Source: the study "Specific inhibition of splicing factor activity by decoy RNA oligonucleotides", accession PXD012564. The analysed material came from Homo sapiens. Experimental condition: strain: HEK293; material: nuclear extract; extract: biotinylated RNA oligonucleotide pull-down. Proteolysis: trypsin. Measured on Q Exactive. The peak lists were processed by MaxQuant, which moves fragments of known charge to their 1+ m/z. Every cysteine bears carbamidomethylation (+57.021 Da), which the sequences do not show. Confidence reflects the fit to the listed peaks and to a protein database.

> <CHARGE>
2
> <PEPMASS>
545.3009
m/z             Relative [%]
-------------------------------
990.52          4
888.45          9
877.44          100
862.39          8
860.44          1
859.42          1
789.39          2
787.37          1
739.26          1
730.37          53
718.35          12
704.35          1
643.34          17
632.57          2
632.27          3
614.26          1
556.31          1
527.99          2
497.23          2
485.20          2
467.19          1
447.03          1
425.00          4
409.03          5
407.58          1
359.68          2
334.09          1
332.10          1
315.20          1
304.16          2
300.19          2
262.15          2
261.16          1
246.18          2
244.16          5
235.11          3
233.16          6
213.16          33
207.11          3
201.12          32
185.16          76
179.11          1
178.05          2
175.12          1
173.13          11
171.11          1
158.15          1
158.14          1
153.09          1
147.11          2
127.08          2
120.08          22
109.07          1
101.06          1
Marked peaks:
147.11	y1
246.18	y2
556.31	y6
643.34	y7
730.37	y8
877.44	y9
990.52	y10
213.16	b2
859.42	y9-H2O
185.16	a2
207.11	int. FS-CO
233.16	int. LF-CO
235.11	int. FS
261.16	int. LF
120.08	immonium F
Plausible peptides:
* VLFSSN(-17.03)GGVVK (confidence 0.70)
Precursor neutral mass: 1088.587 Da